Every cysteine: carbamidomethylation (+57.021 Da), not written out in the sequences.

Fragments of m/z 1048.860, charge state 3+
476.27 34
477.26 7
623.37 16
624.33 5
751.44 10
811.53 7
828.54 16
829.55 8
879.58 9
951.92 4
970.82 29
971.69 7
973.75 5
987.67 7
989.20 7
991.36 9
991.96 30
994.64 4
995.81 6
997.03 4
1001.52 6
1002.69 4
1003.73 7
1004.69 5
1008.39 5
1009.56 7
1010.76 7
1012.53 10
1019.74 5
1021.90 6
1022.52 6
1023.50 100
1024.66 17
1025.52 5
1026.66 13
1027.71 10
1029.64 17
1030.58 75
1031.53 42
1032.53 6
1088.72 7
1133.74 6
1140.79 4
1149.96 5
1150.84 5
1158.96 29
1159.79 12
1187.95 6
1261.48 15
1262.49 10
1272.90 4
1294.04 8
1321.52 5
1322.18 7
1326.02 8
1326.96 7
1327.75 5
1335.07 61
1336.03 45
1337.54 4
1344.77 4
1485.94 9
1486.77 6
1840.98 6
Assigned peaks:
y_4	476.27
y_5	623.37
y_6	751.44
y_7	879.58
y_16++	951.92
y_20++	1158.96
y_22++	1272.90
b_7	828.54
b_18++	1003.73
b_20++	1133.74
b_22++	1261.48
b_23++	1335.07
b_26++	1485.94
y_8-NH3	1009.56
b_7-NH3	811.53
b_18-H2O++	994.64
y_8 or a_9	1026.66
y_4 M+1	477.26
y_5 M+1	624.33
b_7 M+1	829.55
Leading candidate: ILFVQNLPETSN[Deamidated]EAM[Oxidation]LGMLFQQFPGFR, probability 65%; or ILFVQNLPETSN[Deamidated]EAMLGM[Oxidation]LFQQFPGFR, probability 15%; or something else, probability 20%
Observed mass: 3143.558 Da

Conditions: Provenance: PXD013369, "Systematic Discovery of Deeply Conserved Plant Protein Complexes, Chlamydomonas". Biological source: Chlamydomonas reinhardtii. Protein digestion was performed with trypsin. MS2 resolution: low (0.5 m/z tolerance).